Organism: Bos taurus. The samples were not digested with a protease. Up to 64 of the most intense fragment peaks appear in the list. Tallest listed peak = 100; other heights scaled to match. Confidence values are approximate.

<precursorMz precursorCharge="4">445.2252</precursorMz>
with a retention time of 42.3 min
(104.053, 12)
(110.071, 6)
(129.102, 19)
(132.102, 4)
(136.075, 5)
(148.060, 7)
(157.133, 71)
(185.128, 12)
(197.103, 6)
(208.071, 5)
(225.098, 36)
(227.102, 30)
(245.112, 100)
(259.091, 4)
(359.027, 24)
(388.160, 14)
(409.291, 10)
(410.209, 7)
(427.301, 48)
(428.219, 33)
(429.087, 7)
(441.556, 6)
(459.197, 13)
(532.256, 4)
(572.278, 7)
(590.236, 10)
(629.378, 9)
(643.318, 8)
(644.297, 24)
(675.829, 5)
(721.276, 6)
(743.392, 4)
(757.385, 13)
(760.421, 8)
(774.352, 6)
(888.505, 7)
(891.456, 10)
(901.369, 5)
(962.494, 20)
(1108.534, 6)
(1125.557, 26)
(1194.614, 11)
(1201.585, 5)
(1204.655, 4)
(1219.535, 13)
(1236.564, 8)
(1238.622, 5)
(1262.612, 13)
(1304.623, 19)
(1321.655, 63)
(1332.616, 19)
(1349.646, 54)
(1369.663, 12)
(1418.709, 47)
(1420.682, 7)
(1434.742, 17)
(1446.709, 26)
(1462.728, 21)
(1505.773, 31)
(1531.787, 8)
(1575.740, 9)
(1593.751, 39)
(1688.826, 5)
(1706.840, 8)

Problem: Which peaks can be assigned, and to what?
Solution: {"148.060": "y1", "245.112": "y2", "1369.663": "y11", "1593.751": "y13", "1706.840": "y14", "185.128": "b2", "572.278": "b5", "643.318": "b6", "774.352": "b7", "1420.682": "b12", "227.102": "y2-H2O", "1575.740": "y13-H2O", "1688.826": "y14-H2O", "157.133": "a2", "388.160": "int SHY", "459.197": "int SHYA", "104.053": "imm. M", "110.071": "imm. H", "136.075": "imm. Y"}

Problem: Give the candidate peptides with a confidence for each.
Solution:
1. AISHYAMMKKMQLPE (confidence 99%)

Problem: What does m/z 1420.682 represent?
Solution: The identity of the m/z 1420.682 peak is b12: the first 12 residues (AISHYAMMKKMQ), charge 1+.

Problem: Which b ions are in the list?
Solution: b2, b5, b6, b7 and b12.

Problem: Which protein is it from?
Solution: Tyrosine-protein kinase (JAK1, A0ABI0P1V8), residues 196 to 210.

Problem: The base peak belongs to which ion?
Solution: At m/z 245.112 the ion is y2, which denotes the last 2 residues (PE), charge 1+.